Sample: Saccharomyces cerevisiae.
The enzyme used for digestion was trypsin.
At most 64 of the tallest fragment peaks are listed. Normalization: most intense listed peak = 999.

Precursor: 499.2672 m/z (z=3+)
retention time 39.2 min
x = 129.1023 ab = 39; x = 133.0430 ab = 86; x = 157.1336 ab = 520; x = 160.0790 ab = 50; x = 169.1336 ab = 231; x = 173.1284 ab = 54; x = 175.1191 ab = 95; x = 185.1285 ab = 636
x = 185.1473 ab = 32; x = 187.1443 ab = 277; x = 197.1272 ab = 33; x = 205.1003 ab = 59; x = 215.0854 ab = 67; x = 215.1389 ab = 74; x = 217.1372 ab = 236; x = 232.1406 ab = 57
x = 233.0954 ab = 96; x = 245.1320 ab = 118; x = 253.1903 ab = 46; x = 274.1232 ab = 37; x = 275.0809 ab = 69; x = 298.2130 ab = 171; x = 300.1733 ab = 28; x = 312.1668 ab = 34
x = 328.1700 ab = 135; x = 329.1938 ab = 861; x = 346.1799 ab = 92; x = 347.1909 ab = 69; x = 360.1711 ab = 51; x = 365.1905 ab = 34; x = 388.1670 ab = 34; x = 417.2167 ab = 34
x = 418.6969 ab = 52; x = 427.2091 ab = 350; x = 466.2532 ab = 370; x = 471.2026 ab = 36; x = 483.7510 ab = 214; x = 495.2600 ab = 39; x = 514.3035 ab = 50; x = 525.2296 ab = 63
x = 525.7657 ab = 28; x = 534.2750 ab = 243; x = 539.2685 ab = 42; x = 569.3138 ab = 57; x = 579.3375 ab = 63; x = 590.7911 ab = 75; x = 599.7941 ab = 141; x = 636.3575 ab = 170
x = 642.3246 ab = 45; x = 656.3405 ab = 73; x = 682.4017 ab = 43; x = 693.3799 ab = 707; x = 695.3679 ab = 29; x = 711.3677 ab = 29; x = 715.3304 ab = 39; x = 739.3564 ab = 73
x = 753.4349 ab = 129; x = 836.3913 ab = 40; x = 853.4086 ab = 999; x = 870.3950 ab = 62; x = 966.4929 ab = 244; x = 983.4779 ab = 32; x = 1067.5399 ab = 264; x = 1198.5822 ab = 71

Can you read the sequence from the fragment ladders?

Since the precursor at m/z 499.2672 has charge 3+, its neutral mass is 1494.780 Da.

y series, read from the C-terminus, starting from water plus a proton (19.018):
y1 175.1191: +156.1013 = R
y2 232.1406: +57.0215 = G
y3 329.1938: +97.0532 = P
y4 466.2532: +137.0594 = H
y5 579.3375: +113.0843 = L/I
y6 636.3575: +57.0200 = G
y7 693.3799: +57.0224 = G
y8 853.4086: +160.0287 = C(+57.02)
y9 966.4929: +113.0843 = L/I
y10 1067.5399: +101.0470 = T
y11 1198.5822: +131.0423 = M
From the last y ion up to MH+: 297.20 = a gap, left open

b-ion series, N-terminus onward, starting at 1.007 (a proton):
b2 185.1285: +184.1212 = a gap that may be A + L/I (this step gives no order)
b3 298.2130: +113.0845 = L/I

From these steps alone: [gap 184.1212]LMTLC(+57.02)GGLHPGR. I and L are not distinguished.

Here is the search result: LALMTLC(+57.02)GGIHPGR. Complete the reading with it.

The gap of 184.1212 is LA, calculated 184.121.
Calculated mass 1494.780 Da; observed 1494.780 Da.

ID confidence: 0.99
Peak annotations: 853.4086 [y8]; 329.1938 [y3]; 693.3799 [y7]; 185.1285 [b2]; 157.1336 [a2]; 466.2532 [y4]; 427.2091 [y8²⁺]; 187.1443 [int(TL-CO)]; 1067.5399 [y10]; 966.4929 [y9]; 534.2750 [y10²⁺]; 217.1372 [int(LM-CO)]; 483.7510 [y9²⁺]; 298.2130 [b3]; 636.3575 [y6]; 599.7941 [y11²⁺]; 328.1700 [int(LMT-H2O)]; 245.1320 [int(LM)]; 233.0954 [int(MT)]; 175.1191 [y1]; 346.1799 [int(LMT)]; 133.0430 [imm. C(cam)]; 590.7911 [y11-H2O²⁺]; 215.1389 [int(TL)]; 656.3405 [y12²⁺]; 1198.5822 [y11]; 275.0809 [int(C(+57.02)GG)]; 347.1909 [y7²⁺]; 215.0854 [int(MT-H2O)]; 579.3375 [y5]; 205.1003 [int(MT-CO)]; 232.1406 [y2]; 418.6969 [y8-NH3²⁺]; 836.3913 [y8-NH3]; 274.1232 [int(LC(+57.02))]; 312.1668 [y3-NH3]; 365.1905 [int(GGIH)]; 417.2167 [int(ALMT)]; 388.1670 [int(LC(+57.02)GG)]; 197.1272 [int(TL-H2O)]; 525.7657 [y10-NH3²⁺]